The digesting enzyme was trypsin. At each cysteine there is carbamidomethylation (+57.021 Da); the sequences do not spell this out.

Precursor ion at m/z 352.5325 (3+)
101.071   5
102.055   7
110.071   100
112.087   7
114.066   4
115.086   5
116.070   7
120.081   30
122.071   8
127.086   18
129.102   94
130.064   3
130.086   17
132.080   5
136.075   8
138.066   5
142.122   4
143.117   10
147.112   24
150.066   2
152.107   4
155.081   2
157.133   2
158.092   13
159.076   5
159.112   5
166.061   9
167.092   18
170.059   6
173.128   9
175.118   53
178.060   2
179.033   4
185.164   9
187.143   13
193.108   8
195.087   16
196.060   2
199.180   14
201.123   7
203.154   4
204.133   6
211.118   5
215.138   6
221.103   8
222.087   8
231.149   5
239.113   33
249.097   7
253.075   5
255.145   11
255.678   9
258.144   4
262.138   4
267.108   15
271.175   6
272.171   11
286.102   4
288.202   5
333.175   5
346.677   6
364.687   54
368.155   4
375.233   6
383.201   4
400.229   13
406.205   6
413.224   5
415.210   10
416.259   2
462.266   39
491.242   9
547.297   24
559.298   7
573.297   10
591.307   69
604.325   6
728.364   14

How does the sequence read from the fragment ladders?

The precursor's neutral mass is 1054.576 Da, given m/z 352.5325 and charge 3+.

y series, reading in from the C-terminus, initial value water plus a proton (19.018):
y1 175.118: +156.100 = R
y2 288.202: +113.084 = L/I
y3 375.233: +87.031 = S
y4 462.266: +87.033 = S
y5 591.307: +129.041 = E
y6 728.364: +137.057 = H
Subtract the last y ion from the whole peptide (MH+): 327.22 = an unassigned stretch

Combined: <gap 327.22>HESSLR. These steps give only the mass of each gap. Leu and Ile weigh the same, so both are written L.

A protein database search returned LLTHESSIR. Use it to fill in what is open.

327.22 = LLT (calculated 327.216)
Its calculated mass is 1054.577 Da, and the precursor gives 1054.576.

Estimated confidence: 99%
Interpreted peaks:
* 175.118 = y1
* 288.202 = y2
* 375.233 = y3
* 462.266 = y4
* 591.307 = y5
* 728.364 = y6
* 364.687 = y6 2+
* 415.210 = y7 2+
* 158.092 = y1-NH3
* 271.175 = y2-NH3
* 573.297 = y5-H2O
* 406.205 = y7-H2O 2+
* 199.180 = a2
* 368.155 = int THE
* 102.055 = immonium E
* 110.071 = immonium H
* 112.087 = immonium R-NH3